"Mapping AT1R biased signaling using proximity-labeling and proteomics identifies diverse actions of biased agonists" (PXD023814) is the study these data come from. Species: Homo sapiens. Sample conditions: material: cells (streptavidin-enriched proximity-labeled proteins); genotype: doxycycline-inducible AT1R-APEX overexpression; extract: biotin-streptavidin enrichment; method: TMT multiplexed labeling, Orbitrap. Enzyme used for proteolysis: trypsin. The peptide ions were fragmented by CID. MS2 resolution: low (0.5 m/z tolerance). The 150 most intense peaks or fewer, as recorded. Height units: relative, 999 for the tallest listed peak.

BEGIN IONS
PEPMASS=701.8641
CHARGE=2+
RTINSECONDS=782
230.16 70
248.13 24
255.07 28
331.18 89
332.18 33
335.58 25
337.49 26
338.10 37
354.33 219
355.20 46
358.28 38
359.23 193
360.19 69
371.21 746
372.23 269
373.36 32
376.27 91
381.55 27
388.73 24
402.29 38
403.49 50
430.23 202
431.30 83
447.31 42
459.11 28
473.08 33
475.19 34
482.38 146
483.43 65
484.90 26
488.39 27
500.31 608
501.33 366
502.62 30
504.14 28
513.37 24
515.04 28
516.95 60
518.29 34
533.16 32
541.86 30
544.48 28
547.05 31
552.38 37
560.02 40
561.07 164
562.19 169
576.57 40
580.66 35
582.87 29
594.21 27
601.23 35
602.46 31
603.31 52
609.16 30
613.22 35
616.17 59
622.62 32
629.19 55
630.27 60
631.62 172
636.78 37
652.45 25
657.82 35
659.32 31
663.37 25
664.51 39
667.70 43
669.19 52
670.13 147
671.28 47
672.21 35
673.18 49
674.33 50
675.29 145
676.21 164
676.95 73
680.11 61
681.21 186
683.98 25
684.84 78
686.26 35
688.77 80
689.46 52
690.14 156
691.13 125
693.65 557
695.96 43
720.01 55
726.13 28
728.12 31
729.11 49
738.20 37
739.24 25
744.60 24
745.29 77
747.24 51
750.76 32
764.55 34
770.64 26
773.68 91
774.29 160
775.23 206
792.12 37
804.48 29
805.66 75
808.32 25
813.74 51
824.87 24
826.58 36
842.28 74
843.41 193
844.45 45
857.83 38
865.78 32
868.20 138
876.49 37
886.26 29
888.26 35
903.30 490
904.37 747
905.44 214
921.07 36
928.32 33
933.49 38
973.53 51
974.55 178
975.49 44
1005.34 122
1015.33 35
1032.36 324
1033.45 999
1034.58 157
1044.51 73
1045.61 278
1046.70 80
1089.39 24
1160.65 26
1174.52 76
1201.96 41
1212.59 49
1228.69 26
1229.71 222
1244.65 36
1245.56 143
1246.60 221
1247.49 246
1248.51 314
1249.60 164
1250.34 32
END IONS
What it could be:
1) [TMT6plex]-EAMNVEEPVR | 0.99
Formula: C56[13C]4H100N15[15N]O20S | Precursor error: +0.8 ppm | Explained intensity: 26% | Backbone bonds with an ion: 6 of 9 | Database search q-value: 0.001 | Protein: Tyrosine-protein phosphatase non-receptor type 13 (PTPN13, Q12923) | Measured neutral mass: 1401.714 Da | Residues the ladder does not order: M3-N4, P8-R10
Marked peaks: y3 = 371.21, y4 = 500.31, y8 = 973.53, y9 = 1044.51, b1 = 359.23, b2 = 430.23, b4 = 675.29, b5 = 774.29, b6 = 903.30, b7 = 1032.36, a1 = 331.18, a2 = 402.29, prec-NH3++ = 693.65, y3 13C = 372.23